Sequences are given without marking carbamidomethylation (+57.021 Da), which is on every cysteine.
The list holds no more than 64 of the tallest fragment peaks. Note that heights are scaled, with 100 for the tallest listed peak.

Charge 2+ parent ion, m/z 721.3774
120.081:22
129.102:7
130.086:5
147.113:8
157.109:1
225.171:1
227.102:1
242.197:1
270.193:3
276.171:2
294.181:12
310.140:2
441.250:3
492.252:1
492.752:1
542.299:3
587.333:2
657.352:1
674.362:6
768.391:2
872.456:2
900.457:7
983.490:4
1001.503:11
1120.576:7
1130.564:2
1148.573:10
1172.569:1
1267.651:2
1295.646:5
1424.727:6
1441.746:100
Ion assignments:
y1: 147.11
y2: 294.18
y3: 441.25
y4: 542.30
y6: 768.39
y10: 1172.57
b2: 270.19
b5: 587.33
b6: 674.36
b8: 900.46
b9: 1001.50
b10: 1148.57
b11: 1295.65
y1-H2O: 129.10
y1-NH3: 130.09
y2-H2O: 276.17
b9-H2O: 983.49
b9-H2O++: 492.25
b10-H2O: 1130.56
a2: 242.20
a10: 1120.58
a11: 1267.65
p: 1441.75
internal PE: 227.10
F immonium: 120.08
b9-H2O++ 13C: 492.75
First choice: RLPGYSPETFFK - 99%
Theoretical neutral mass: 1440.7402 Da | Precursor mass error: +0.1 ppm | Cleavages seen: 7 of 11 | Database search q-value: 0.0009 | Protein match: Vitellogenin (NEMVEDRAFT_v1g205229, A7S177) | Protein positions: 1172-1183 | Species: Nematostella vectensis | Neutral mass: 1440.740 Da | Order not shown by the fragments: R1-L2, P3-Y5, P7-E8

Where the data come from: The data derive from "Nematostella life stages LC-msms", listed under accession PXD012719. Organism of origin: Nematostella vectensis. The proteins were cleaved with trypsin. Analysis was carried out on Q Exactive. Where isotope peaks gave a fragment's charge, it was converted to its singly charged m/z.